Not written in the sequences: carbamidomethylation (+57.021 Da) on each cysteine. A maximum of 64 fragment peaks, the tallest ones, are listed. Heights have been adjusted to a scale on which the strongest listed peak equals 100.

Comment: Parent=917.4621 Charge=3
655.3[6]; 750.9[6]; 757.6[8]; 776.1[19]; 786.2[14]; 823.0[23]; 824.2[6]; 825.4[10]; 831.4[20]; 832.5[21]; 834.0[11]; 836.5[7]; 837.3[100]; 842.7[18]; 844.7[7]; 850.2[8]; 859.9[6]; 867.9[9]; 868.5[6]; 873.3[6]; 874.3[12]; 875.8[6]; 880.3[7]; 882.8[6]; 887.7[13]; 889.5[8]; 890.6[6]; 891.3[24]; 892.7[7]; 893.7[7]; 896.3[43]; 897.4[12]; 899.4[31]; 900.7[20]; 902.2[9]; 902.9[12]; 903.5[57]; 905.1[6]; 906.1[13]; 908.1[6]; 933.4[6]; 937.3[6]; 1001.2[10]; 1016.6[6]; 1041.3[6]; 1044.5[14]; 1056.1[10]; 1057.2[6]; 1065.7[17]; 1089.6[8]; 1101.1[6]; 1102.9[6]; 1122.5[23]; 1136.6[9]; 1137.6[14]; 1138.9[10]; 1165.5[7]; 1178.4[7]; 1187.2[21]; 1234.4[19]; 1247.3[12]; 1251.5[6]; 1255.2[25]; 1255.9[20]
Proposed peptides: {"IQHELEEAEERADIAESQVNK(carb)LR": "weak, 40%", "LQHELEEAEERADIAESQVNK(carb)LR": "weak, 40%"}
Peak annotations, assuming the first:
y21+++: 837.3
y21++: 1255.2
y19++: 1122.5
b14++: 832.5
b13++: 776.1
y18++: 1065.7
b20-H2O++: 1137.6
y7+: 887.7
y17++: 1001.2
b15++: 867.9
b19++: 1089.6
y14++: 836.5
b8-NH3+: 933.4
y8+: 1016.6

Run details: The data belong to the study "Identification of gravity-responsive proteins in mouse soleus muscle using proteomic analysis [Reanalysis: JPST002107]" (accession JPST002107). In terms of species, the sample is from Mus musculus. Conditions of this sample: strain: C57BL/6J; material: soleus muscle; treatment: hypergravity. The proteins underwent trypsin digestion. Run on LTQ Orbitrap Elite. Fragment tolerance: 0.5 m/z.